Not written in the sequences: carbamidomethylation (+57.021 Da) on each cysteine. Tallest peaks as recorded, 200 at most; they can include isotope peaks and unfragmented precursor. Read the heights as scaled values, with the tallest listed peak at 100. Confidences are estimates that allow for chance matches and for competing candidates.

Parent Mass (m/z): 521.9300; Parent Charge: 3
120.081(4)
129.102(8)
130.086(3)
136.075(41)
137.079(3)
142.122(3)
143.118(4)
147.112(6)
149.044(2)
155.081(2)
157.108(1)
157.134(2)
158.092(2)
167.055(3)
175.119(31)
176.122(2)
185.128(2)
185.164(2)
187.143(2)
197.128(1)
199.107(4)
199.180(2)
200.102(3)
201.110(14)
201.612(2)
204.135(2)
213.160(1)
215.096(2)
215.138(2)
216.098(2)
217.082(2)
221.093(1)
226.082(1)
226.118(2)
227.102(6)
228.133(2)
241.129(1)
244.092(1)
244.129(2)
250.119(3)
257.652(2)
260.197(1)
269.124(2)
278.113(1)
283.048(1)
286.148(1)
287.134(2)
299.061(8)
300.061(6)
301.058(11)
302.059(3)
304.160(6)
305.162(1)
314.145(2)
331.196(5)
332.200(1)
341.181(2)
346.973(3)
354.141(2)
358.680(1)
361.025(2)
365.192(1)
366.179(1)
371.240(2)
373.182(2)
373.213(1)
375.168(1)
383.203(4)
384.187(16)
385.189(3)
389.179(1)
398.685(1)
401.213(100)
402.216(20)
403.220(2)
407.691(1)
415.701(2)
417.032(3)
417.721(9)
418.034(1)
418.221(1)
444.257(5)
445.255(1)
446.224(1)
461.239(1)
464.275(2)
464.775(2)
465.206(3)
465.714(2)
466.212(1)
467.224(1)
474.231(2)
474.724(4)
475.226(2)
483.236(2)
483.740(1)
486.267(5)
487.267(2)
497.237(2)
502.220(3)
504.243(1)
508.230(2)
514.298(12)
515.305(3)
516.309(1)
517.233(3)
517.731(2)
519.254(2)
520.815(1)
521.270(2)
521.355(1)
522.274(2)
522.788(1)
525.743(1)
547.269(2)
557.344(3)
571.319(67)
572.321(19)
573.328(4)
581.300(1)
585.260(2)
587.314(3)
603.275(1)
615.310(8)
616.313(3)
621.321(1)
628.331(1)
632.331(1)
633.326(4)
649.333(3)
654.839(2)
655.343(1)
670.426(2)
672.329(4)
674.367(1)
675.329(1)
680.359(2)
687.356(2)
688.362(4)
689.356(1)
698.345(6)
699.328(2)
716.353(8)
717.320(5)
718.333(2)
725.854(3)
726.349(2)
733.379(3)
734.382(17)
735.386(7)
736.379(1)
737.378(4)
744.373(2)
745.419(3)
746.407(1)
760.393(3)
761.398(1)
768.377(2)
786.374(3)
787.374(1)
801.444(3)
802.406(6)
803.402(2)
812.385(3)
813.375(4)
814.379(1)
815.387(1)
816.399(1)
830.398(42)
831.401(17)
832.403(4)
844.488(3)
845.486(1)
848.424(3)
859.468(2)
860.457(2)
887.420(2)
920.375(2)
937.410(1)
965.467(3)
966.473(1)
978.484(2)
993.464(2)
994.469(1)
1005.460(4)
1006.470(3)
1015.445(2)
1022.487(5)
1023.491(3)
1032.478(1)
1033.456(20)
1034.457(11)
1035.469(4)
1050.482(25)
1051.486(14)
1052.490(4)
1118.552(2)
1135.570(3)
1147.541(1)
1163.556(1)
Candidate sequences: {"LTRDETNYGIPQ[Deamidated]R": "99%"}
Molecular formula: C66H106N20O24 | Theoretical neutral mass: 1562.7689 Da | Share of listed intensity explained: 71% | Bond coverage: 12 of 12 | Protein's organism: Homo sapiens
Fragment assignments: 136.075 is immonium Y; 137.079 is immonium Y isotope; 157.108 is y1-18; 158.092 is y1-17; 175.119 is y1; 176.122 is y1 isotope; 187.143 is a2; 197.128 is b2-18; 199.107 is internal-PQ[Deamidated]-28; 201.110 is y3(2+); 201.612 is y3(2+) isotope; 215.138 is b2; 216.098 is internal-TN; 221.093 is internal-YG; 227.102 is internal-PQ[Deamidated]; 250.119 is internal-NY-28; 257.652 is y4(2+); 278.113 is internal-NY; 286.148 is y2-18; 287.134 is y2-17; 304.160 is y2; 305.162 is y2 isotope; 358.680 is b6(2+); 371.240 is b3; 373.182 is internal-TRD; 383.203 is y3-18; 384.187 is y3-17; 385.189 is y3-17 isotope; 401.213 is y3; 402.216 is y3 isotope; 403.220 is y3 2nd isotope; 415.701 is b7(2+); 486.267 is b4; 487.267 is b4 isotope; 497.237 is b8(2+); 514.298 is y4; 515.305 is y4 isotope; 516.309 is y4 2nd isotope; 517.233 is b9-17(2+); 517.731 is b9-17(2+) isotope; 525.743 is b9(2+); 571.319 is y5; 572.321 is y5 isotope; 573.328 is y5 2nd isotope; 587.314 is a5; 615.310 is b5; 616.313 is b5 isotope; 675.329 is y11(2+); 688.362 is a6; 698.345 is b6-18; 699.328 is b6-17; 716.353 is b6; 725.854 is y12(2+); 726.349 is y12(2+) isotope; 734.382 is y6; 735.386 is y6 isotope; 802.406 is a7; 803.402 is a7 isotope; 812.385 is b7-18; 813.375 is b7-17; 814.379 is b7-17 isotope; 815.387 is b7-17 2nd isotope; 830.398 is b7; 831.401 is b7 isotope; 832.403 is b7 2nd isotope; 848.424 is y7; 965.467 is a8; 966.473 is a8 isotope; 993.464 is b8; 994.469 is b8 isotope; 1022.487 is a9; 1023.491 is a9 isotope; 1032.478 is b9-18; 1033.456 is b9-17; 1034.457 is b9-17 isotope; 1035.469 is b9-17 2nd isotope; 1050.482 is b9; 1051.486 is b9 isotope; 1052.490 is b9 2nd isotope; 1135.570 is a10; 1163.556 is b10

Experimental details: The sample analysed here came from Homo sapiens. Experimental condition: run type: fraction series; strain: HEK293; material: cells; dose: 250 µg peptide; fraction: 05. The protein sample was treated with trypsin for digestion. Fragmentation mode: HCD.